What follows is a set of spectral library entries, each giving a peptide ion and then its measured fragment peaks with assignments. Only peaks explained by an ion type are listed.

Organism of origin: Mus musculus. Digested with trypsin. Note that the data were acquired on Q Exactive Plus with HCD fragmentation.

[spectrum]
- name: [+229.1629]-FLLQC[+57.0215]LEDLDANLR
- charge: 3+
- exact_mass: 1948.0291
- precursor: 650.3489
101.071/158 imm Q,102.055/145 imm E,112.087/72 imm R-NH3,120.081/507 imm F,
133.043/487 imm C(cam),158.092/117 y1-NH3,175.118/527 y1,201.123/183 int(DL-CO),
229.118/121 int(DL),230.169/903 whole tag,242.148/84 int(LQ),245.076/85 int(ED),
246.126/234 int(C[+57.0215]L-CO),274.120/116 int(C[+57.0215]L),288.202/115 y2,301.112/92 int(DAN),
344.144/67 int(DLD),349.242/80 a1,377.237/395 b1,462.325/128 a2,
473.281/669 y4,490.320/1000 b2,575.408/100 a3,588.308/363 y5,
603.404/874 b3,701.390/304 y6,703.467/67 a4,731.462/531 b4,
816.419/326 y7,863.495/99 a5,891.492/172 b5,927.445/78 y8-H2O,
945.460/294 y8
Confidence in the match: 99%